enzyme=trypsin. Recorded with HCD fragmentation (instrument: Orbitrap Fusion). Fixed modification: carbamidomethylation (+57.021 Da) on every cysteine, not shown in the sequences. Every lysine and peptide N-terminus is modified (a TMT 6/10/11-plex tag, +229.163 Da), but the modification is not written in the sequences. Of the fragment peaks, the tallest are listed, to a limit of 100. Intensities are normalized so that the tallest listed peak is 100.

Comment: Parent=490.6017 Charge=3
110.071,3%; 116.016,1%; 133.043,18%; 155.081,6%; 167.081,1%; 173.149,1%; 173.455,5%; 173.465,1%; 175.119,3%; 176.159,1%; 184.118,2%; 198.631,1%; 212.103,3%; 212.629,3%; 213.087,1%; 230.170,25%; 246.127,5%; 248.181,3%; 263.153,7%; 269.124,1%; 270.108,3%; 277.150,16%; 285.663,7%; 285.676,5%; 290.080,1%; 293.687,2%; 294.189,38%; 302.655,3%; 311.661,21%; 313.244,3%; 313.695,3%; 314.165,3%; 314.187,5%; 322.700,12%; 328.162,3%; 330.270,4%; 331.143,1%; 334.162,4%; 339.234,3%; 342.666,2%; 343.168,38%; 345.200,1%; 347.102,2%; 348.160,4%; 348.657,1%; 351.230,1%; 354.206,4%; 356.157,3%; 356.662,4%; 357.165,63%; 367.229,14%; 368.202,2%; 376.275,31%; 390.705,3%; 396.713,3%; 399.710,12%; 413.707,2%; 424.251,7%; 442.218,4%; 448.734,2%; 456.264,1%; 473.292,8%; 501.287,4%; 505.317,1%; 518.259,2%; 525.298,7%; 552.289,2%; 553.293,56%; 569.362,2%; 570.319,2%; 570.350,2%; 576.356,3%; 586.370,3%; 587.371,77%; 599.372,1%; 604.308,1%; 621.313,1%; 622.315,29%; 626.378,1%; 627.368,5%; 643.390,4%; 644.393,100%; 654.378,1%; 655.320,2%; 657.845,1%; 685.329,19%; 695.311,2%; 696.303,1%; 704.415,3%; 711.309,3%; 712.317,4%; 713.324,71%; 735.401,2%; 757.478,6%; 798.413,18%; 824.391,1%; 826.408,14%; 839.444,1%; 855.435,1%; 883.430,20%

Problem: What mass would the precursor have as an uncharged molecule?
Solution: First m/z − 1.00728, then × 3: 1468.783 Da.

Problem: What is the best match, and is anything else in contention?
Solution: {"HGECIGPNK": "99%"}

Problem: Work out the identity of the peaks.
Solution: {"imm H": 110.07, "imm C(cam)": 133.04, "int. GP": 155.08, "b1++": 184.12, "int. PN": 212.10, "b2++": 212.63, "intact tag": 230.17, "int. GPN": 269.12, "b3++": 277.15, "y3-NH3++": 285.68, "int. EC": 290.08, "y3++": 294.19, "y4-NH3++": 314.19, "y4++": 322.70, "int. CIG": 331.14, "a1": 339.23, "int. GEC": 347.10, "b4-H2O++": 348.16, "b4++": 357.17, "b1": 367.23, "y1": 376.28, "b5++": 413.71, "b2": 424.25, "b6++": 442.22, "y2-NH3": 473.29, "a3": 525.30, "y8++": 552.29, "b3": 553.29, "y3-H2O": 569.36, "y3-NH3": 570.35, "y3": 587.37, "y4-H2O": 626.38, "y4-NH3": 627.37, "y4": 644.39, "a4": 685.33, "b4-H2O": 695.31, "b4": 713.32, "prec++": 735.40, "y5": 757.48, "a5": 798.41, "b5": 826.41, "a6": 855.44, "b6": 883.43}

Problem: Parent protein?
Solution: Nephronectin (NPNT, Q6UXI9), residues 66 to 74.